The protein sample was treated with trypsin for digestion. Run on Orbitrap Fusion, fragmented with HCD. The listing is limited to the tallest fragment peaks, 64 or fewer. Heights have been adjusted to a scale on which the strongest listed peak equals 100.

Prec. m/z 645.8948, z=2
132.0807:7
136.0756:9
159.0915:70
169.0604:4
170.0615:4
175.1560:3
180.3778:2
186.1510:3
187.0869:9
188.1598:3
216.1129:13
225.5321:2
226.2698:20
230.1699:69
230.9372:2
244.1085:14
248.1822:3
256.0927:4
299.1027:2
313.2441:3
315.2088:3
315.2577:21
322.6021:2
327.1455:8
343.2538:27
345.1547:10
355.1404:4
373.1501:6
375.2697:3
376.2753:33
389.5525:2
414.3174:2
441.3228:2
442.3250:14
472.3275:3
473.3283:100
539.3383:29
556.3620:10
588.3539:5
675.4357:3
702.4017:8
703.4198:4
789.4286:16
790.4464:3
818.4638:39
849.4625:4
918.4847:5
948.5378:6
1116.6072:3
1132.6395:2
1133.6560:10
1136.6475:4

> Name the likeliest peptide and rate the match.
[+229.1629]-IVNFDPK[+229.1629] - 0.95

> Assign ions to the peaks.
{"376.28": "y1 +K[+229.1629]", "473.33": "y2 +P", "588.35": "y3 +D", "849.46": "y5 +NF", "948.54": "y6 +V", "343.25": "b1 +[+229.1629]-I", "442.33": "b2 +V", "556.36": "b3 +N", "818.46": "b5 +FD", "539.34": "b3-NH3", "315.26": "a1", "230.17": "cleaved tag"}

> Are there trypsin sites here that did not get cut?
There are none.